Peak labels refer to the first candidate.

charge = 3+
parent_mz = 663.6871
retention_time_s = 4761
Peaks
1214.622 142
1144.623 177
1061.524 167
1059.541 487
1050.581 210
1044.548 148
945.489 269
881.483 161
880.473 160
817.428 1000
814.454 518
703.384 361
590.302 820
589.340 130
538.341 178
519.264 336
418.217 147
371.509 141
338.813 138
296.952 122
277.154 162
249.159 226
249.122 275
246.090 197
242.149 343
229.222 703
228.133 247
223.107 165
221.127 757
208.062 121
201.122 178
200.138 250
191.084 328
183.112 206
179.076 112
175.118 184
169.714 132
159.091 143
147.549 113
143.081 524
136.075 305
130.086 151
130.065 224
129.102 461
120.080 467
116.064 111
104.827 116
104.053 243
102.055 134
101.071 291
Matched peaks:
- Imm-Q, 101.071
- Imm-M, 104.053
- Imm-F, 120.080
- Imm-W, 159.091
- y1, 175.118
- internal NI-28, 200.138
- a2, 221.127
- internal NI, 228.133
- internal MN, 246.090
- b2, 249.122
- y3, 418.217
- y4, 519.264
- b5, 589.340
- y5, 590.302
- y6, 703.384
- b7, 814.454
- y7, 817.428
- b8, 945.489
- y9, 1044.548
- b9, 1059.541
Best candidate: TFLRAPQMNINIATWGR, probability 0.99
Theoretical neutral mass: 1988.0414 Da; Error: -1.0 ppm; Intensity explained: 53%; Measured neutral mass: 1988.039 Da; Residues whose order the peaks leave open: T1-F2, L3-A5, P6-Q7, W15-G16

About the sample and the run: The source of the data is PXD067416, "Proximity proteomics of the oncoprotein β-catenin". Sample from Homo sapiens. The sample: strain: HEK293T; material: cells, streptavidin pull-down of biotinylated proteins; treatment: biotin; dose: 500 µM biotin; time: 0.5 h biotin labelling; medium: DMEM with 10% fetal bovine serum. The peptides result from digestion with trypsin. The instrument in this experiment was LTQ Orbitrap Velos; ions were fragmented by HCD.